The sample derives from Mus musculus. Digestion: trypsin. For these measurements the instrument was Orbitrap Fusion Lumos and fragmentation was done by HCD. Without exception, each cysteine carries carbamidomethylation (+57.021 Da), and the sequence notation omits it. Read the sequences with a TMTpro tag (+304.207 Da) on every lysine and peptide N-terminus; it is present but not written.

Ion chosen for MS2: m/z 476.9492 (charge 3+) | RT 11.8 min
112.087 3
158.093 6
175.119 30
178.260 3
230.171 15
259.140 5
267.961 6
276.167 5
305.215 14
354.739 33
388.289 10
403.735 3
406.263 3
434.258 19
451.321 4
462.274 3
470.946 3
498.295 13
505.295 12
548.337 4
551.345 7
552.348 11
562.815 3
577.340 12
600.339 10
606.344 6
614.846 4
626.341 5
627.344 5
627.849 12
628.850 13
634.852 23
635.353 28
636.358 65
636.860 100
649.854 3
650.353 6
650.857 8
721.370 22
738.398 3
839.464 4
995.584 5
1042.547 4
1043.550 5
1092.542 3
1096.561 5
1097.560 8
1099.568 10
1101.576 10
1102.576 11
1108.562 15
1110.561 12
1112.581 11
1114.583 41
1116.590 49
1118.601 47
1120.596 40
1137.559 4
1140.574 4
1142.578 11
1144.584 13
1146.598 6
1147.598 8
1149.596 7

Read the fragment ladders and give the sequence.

Precursor m/z 476.9492, charge 3+, neutral mass 1427.826 Da.

y ladder (C-terminus first), start = water + proton (19.018):
y1 175.119: +156.101 = R
y2 276.167: +101.048 = T
y? 995.584: +719.417 = a stretch that the mass alone does not identify
The gap from the last y ion to the whole peptide (MH+) is 433.25, which corresponds to E with the terminal +304.21

The b series is read from the N-terminus and starts from a proton (1.007):
b1 434.258: +433.251 = E with the terminal +304.21
b2 505.295: +71.037 = A
b3 606.344: +101.049 = T
b4 721.370: +115.026 = D
What is left from the last b ion to MH+ less water: 689.45 = a stretch that the mass alone does not identify

Across the two ladders, b 721.370 to the complement of y 276.167: 432.30 = K(+304.21)

The assignment is EATDKTR, and calculation gives its mass as 1427.823 Da.

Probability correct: 99%
Annotated peaks: {"112.087": "immonium R-NH3", "158.093": "y1-NH3", "175.119": "y1", "259.140": "y2-NH3", "276.167": "y2", "305.215": "intact tag", "354.739": "y3 2+", "403.735": "y4-NH3 2+", "406.263": "a1", "434.258": "b1", "470.946": "precursor-H2O 3+", "498.295": "y6 2+", "505.295": "b2", "577.340": "b5 2+", "606.344": "b3", "721.370": "b4", "995.584": "y6"}